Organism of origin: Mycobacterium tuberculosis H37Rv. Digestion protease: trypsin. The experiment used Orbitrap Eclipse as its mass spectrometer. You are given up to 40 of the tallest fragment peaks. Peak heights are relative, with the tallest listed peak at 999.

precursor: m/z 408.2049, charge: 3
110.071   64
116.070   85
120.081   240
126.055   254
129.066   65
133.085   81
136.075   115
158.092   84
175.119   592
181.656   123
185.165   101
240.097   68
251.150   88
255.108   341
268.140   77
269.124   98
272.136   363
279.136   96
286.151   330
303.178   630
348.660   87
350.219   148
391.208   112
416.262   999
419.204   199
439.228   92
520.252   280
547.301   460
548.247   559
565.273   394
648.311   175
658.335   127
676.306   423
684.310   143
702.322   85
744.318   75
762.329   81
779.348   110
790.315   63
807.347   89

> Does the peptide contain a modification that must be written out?
None.

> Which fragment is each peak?
ion	m/z
y1 +R	175.119
y2 +Q	303.178
y3 +L	416.262
y4 +M	547.301
b2 +DR	272.136
b3 +F	419.204
b4 +E	548.247
b5 +Q	676.306
b6 +M	807.347
y1-NH3	158.092
y2-NH3	286.151
y5-NH3	658.335
b2-NH3	255.108
b6-NH3	790.315
a3	391.208
a4	520.252
a5	648.311
a6	779.348
Imm-F	120.081

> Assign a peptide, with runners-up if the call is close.
  DRFEQMLQR (99%)

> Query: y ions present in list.
y1, y2, y3 and y4.

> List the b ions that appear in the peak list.
b2, b3, b4, b5 and b6.

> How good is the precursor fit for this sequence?
The calculated m/z comes out at 408.2048, for an error of +0.4 ppm.

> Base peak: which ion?
The peak at m/z 416.262 is y3: the last 3 residues (LQR), charge 1+.